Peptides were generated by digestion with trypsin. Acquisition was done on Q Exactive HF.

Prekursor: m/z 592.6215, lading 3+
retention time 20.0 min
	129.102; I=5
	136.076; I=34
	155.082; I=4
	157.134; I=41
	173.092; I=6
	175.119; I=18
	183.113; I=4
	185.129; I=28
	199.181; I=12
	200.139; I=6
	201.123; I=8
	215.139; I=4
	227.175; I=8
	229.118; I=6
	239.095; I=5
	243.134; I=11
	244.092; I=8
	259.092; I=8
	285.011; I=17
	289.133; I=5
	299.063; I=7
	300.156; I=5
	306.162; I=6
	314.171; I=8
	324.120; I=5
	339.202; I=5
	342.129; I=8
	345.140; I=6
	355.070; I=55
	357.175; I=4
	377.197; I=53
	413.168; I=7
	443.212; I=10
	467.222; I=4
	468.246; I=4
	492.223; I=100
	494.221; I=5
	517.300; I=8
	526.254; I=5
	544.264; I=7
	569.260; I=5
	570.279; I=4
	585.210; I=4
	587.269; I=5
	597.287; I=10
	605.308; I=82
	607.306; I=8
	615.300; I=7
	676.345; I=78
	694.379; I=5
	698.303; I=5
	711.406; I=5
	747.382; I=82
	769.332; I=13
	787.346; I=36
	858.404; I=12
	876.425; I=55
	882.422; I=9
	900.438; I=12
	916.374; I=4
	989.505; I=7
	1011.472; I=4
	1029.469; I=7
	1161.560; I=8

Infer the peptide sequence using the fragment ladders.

The precursor, m/z 592.6215 with charge state 3+, has neutral mass 1774.843 Da.

y series, reading in from the C-terminus, initial value water plus a proton (19.018):
y1 175.119: +156.101 = R
y2 306.162: +131.043 = M
y3 377.197: +71.035 = A
y4 492.223: +115.026 = D
y5 605.308: +113.085 = L/I
y6 676.345: +71.037 = A
y7 747.382: +71.037 = A
y8 876.425: +129.043 = E
y9 989.505: +113.080 = L/I
y11 1161.560: +172.055 = maybe D + G; order not shown
From: last y ion; to: whole peptide (MH+); difference: 614.29 = a gap, left open

b series (read from the N-terminus; start 1.007, a proton):
b2 185.129: +184.122 = maybe A + L/I; order not shown
b3 314.171: +129.042 = E
b4 443.212: +129.041 = E
b5 544.264: +101.052 = T
b6 615.300: +71.036 = A
b8 787.346: +172.046 = maybe D + G; order not shown
b9 900.438: +113.092 = L/I
b10 1029.469: +129.031 = E

That gives <184.122>EETA<172.046>LEAALDAMR; these steps do not settle the rest. Each L may be isoleucine.

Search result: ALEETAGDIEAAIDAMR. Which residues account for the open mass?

The gap of 184.122 is AL, calculated 184.121.
The gap of 172.046 is GD, calculated 172.048.
Its calculated mass is 1774.841 Da, and the precursor gives 1774.843.

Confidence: 0.99
Assigned peaks:
  155.08 int(TA-H2O)
  157.13 a(2)
  173.09 int(TA)
  175.12 y(1)
  185.13 b(2)
  201.12 int(DI-CO)
  215.14 int(LE-CO)
  229.12 int(DI)
  243.13 int(LE)
  244.09 int(AGD)
  259.09 int(EE)
  289.13 y(2)-NH3
  300.16 int(AID)
  306.16 y(2)
  314.17 b(3)
  345.14 int(TAGD)
  357.18 int(AGDI)
  377.20 y(3)
  443.21 b(4)
  492.22 y(4)
  526.25 b(5)-H2O
  544.26 b(5)
  597.29 b(6)-H2O
  605.31 y(5)
  615.30 b(6)
  676.35 y(6)
  747.38 y(7)
  769.33 b(8)-H2O
  787.35 b(8)
  876.43 y(8)
  882.42 b(9)-H2O
  900.44 b(9)
  989.51 y(9)
  1011.47 b(10)-H2O
  1029.47 b(10)
  1161.56 y(11)